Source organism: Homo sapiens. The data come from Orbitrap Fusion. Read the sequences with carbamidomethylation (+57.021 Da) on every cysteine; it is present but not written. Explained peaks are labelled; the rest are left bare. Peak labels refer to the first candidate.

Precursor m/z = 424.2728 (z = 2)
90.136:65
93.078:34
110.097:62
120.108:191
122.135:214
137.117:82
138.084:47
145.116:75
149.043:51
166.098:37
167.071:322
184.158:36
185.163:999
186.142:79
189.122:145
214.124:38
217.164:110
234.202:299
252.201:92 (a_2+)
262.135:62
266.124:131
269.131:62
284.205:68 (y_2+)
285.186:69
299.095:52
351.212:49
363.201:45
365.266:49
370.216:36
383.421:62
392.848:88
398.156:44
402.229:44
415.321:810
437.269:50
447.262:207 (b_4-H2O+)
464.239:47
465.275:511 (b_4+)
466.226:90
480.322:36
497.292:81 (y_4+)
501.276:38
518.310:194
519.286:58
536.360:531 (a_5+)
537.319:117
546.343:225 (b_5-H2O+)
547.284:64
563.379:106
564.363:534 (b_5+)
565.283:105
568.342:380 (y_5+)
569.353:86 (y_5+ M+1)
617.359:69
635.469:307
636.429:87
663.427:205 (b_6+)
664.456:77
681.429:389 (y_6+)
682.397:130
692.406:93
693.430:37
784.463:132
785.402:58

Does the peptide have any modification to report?
Yes, the peptide is modified: a heavy SILAC label on R1 and a heavy SILAC label on R7.

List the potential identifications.
#1 R[+10.0083]LANVVR[+10.0083] [0.99]

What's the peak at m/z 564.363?
You are looking at b_5+ at m/z 564.363, which corresponds to the first 5 residues (RLANV), charge 1+.

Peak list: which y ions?
y2, y4, y5 and y6.

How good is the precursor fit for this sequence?
Using the theoretical m/z of 424.2724, one obtains an error of +0.9 ppm.